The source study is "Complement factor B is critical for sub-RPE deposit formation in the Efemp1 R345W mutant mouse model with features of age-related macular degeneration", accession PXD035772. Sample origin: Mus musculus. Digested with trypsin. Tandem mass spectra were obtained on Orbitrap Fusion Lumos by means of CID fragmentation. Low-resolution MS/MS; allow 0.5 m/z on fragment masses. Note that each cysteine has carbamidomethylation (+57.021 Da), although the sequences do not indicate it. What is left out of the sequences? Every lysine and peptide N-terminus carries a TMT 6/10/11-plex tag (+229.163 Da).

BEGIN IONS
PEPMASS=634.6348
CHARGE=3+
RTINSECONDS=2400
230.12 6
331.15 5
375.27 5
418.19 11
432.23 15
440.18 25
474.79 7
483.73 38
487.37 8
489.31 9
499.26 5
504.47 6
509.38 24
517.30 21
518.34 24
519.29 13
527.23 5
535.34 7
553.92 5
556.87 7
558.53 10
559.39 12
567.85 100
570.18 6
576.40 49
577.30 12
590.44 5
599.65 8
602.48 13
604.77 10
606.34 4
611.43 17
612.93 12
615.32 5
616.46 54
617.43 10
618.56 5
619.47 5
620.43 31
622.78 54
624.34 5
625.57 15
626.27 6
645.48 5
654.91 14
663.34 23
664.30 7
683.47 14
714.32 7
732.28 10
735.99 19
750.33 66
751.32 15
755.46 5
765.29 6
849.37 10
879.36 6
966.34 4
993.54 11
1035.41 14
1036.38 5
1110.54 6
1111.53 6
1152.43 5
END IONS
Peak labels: 375.27 [y3 +SLR], 432.23 [y4 +G], 519.29 [y5 +S], 576.40 [y6 +G], 663.34 [y7 +S], 750.33 [y8 +S], 849.37 [y9 +V], 487.37 [b2 +EQ], 765.29 [b4 +MM(ox)], 879.36 [b5 +N], 440.18 [b5(2+)], 966.34 [b6 +S], 483.73 [b6(2+)], 1152.43 [b8 +SV], 620.43 [b9(2+) +S], 735.99 [b12(2+) +SGS], 1035.41 [b7-H2O], 567.85 [b8-H2O(2+)], 611.43 [b9-H2O(2+)], 654.91 [b10-H2O(2+)], 683.47 [b11-H2O(2+)], 755.46 [b13-H2O(2+)], 331.15 [a1], 577.30 [y6 13C], 664.30 [y7 13C], 751.32 [y8 13C]
Peptide matches:
1. EQMM(ox)NSSVSSGSGSLR [60%]
2. EQM(ox)MNSSVSSGSGSLR [35%]
Too few site-determining ions to place the modification firmly.
Protein: Disks large homolog 1 (Dlg1, Q811D0); Protein positions: 562-577; Species: Mus musculus